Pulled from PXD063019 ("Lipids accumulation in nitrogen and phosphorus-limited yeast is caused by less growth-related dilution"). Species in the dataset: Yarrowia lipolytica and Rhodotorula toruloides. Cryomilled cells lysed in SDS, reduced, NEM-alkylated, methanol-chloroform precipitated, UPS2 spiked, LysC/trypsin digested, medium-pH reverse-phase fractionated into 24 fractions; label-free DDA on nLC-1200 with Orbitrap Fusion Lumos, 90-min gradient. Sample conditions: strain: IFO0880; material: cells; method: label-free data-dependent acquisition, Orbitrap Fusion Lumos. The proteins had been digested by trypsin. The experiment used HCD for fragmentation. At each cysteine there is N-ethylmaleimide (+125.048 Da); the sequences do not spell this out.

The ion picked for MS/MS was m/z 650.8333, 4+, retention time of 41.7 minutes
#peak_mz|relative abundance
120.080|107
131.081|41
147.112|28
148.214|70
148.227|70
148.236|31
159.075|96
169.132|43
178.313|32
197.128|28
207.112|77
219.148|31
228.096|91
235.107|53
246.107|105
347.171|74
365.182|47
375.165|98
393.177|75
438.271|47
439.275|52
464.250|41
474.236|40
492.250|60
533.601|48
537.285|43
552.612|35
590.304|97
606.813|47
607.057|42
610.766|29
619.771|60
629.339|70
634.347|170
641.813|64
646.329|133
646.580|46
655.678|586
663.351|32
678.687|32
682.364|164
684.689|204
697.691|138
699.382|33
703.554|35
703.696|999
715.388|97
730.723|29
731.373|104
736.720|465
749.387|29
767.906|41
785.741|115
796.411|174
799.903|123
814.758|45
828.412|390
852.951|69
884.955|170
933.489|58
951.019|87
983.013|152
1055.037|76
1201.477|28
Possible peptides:
#1 TGSFVGSPVLGHGM(ox)PARPPPQQGGPR	0.90
Chemical formula: C113H178N36O33S | Explained intensity: 78% | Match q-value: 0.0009 | Residues the ladder does not order: T1-G2, P8-V9, G13-M14, P15-R17, P18-R26
Labelled peaks: 933.49 -> y9, 629.34 -> y12++, 731.37 -> y14++, 799.90 -> y15++, 533.60 -> y15+++, 828.41 -> y16++, 552.61 -> y16+++, 884.96 -> y17++, 590.30 -> y17+++, 983.01 -> y19++, 655.68 -> y19+++, 684.69 -> y20+++, 1055.04 -> y21++, 703.70 -> y21+++, 736.72 -> y22+++, 785.74 -> y23+++, 814.76 -> y24+++, 159.08 -> b2, 246.11 -> b3, 393.18 -> b4, 492.25 -> b5, 767.91 -> y15-CH4SO++, 796.41 -> y16-CH4SO++, 852.95 -> y17-CH4SO++, 951.02 -> y19-CH4SO++, 228.10 -> b3-H2O, 375.17 -> b4-H2O, 474.24 -> b5-H2O, 131.08 -> a2, 365.18 -> a4, 464.25 -> a5, 646.33 -> precursor-H2O++++, 646.58 -> precursor-NH3++++, 169.13 -> internal PV-CO, 197.13 -> internal PV, 207.11 -> internal SF-CO, 235.11 -> internal SF, 120.08 -> imm F